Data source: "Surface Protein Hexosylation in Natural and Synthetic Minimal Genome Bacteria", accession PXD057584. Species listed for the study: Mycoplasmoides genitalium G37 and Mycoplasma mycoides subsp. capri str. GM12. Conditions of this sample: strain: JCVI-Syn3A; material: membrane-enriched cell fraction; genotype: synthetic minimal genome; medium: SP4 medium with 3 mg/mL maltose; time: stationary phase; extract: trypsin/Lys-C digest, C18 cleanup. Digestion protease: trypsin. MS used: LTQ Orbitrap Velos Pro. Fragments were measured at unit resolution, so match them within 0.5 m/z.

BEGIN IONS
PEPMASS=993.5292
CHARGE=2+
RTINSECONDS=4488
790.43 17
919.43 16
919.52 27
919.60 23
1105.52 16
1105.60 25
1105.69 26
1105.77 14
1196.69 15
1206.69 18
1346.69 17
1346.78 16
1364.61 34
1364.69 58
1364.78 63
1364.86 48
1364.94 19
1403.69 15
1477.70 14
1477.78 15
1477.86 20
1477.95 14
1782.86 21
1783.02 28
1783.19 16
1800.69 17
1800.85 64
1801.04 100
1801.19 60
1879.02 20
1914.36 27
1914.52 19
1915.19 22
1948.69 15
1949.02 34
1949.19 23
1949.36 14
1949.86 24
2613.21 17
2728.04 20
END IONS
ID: [Carbamidomethyl]-GAPILIGTTSVESSEQIAR
Confidence in the match: 0.35
Precursor neutral mass: 1985.044 Da
Matched peaks:
ion	m/z
y7	790.43
y8	919.52
y10	1105.69
b12	1196.69
y11	1206.69
y13-H2O	1346.69
y13	1364.78
y14	1477.86
y17-H2O	1783.02
y17	1801.04